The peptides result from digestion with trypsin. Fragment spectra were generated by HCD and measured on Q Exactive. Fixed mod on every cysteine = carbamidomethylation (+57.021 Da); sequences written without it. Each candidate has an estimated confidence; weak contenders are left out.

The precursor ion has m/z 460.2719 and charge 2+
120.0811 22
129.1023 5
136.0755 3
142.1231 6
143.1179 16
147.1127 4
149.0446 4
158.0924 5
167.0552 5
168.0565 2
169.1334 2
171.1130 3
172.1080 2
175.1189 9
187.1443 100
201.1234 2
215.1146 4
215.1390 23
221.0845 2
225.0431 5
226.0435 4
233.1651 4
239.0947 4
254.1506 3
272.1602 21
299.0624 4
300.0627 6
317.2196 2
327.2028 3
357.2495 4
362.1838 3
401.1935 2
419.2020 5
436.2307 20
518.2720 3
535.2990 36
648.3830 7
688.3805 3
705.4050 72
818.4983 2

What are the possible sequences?
TLGIVGFGR (0.99)

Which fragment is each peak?
  187.1443 a(2)
  705.4050 y(7)
  535.2990 y(5)
  215.1390 b(2)
  120.0811 Imm-F
  272.1602 b(3)
  436.2307 y(4)
  143.1179 internal-LG-28
  175.1189 y(1)
  648.3830 y(6)
  158.0924 y(1)-17
  419.2020 y(4)-17
  215.1146 y(2)-17
  362.1838 y(3)-17
  171.1130 internal-LG
  518.2720 y(5)-17
  327.2028 internal-GIVG
  254.1506 b(3)-18
  688.3805 y(7)-17

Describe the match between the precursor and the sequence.
Calculated m/z 460.2716 implies an error of +0.6 ppm.

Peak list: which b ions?
b2 and b3.

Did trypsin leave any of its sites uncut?
Zero missed sites.

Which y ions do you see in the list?
y1, y4, y5, y6 and y7.